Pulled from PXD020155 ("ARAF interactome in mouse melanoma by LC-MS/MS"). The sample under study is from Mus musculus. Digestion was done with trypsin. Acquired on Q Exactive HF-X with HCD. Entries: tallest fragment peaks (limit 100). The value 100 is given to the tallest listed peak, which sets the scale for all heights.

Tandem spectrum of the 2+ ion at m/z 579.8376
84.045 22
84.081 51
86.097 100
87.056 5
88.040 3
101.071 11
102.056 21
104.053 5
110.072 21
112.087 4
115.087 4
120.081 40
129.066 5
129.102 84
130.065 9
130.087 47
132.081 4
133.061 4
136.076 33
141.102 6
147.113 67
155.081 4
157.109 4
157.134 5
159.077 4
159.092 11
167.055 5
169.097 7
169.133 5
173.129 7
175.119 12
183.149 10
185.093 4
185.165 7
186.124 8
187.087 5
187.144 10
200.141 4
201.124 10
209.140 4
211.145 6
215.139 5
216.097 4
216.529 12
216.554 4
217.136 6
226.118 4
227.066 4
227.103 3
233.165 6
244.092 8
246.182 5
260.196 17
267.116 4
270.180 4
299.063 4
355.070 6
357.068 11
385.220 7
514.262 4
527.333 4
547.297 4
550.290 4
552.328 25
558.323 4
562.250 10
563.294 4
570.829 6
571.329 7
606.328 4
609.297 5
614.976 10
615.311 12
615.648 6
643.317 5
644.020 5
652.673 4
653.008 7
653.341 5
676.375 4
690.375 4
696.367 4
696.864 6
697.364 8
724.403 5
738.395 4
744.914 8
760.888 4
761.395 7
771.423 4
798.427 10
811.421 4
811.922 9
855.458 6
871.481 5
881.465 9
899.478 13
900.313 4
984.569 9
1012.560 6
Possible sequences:
1. IFRYFATLK - 85%
Modified residues: none
Molecular formula: C58H87N13O12
Calculated monoisotopic mass: 1157.6597 Da
Error: +0.8 ppm
Bond coverage: 3 of 8
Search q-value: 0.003
Taxon: Mus musculus
Neutral mass: 1157.661 Da
Assigned peaks: [(84.081, "immonium K-NH3"), (86.097, "immonium L/I"), (112.087, "immonium R-NH3"), (120.081, "immonium F"), (129.102, "y1-H2O+"), (130.087, "y1-NH3+"), (136.076, "immonium Y"), (147.113, "y1+"), (233.165, "a2+"), (260.196, "y2+"), (563.294, "b4-NH3+"), (570.829, "prec-H2O++"), (571.329, "prec-H2O++ 13C"), (724.403, "y6-H2O+"), (798.427, "b6+"), (871.481, "a7+"), (881.465, "b7-H2O+"), (899.478, "b7+"), (984.569, "a8+"), (1012.560, "b8+")]